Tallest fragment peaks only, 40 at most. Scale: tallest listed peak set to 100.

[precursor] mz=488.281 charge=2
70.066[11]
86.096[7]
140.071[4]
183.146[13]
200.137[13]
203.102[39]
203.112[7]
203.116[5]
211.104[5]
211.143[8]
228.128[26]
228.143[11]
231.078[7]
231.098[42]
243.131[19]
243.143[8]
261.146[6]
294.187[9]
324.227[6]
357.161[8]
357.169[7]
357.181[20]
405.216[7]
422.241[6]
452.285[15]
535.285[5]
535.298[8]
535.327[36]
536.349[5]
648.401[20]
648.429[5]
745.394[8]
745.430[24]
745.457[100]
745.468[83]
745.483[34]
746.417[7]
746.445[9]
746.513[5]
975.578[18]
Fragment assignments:
70.066,imm(P)
86.096,imm(L/I)
183.146,internal-PI-CO
203.102,a2
211.143,internal-PI
231.098,b2
294.187,y2
324.227,internal-PII
405.216,y3-NH3
422.241,y3
452.285,internal-PIIQ
535.327,y4
648.401,y5
745.457,y6
Likeliest peptide: TEPIIQFK
Probability correct: 99%
PTMs: none
Calculated mass: 974.5437 Da
Bond coverage: 5 of 7
Observed mass: 974.547 Da

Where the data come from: Recorded for this sample: organism: Lactobacillus reuteri; strain: ATCC 23272; material: cell pellet; time: 60 h growth; medium: MRS broth, anaerobic. The digestion used trypsin. For these measurements the instrument was TripleTOF 5600.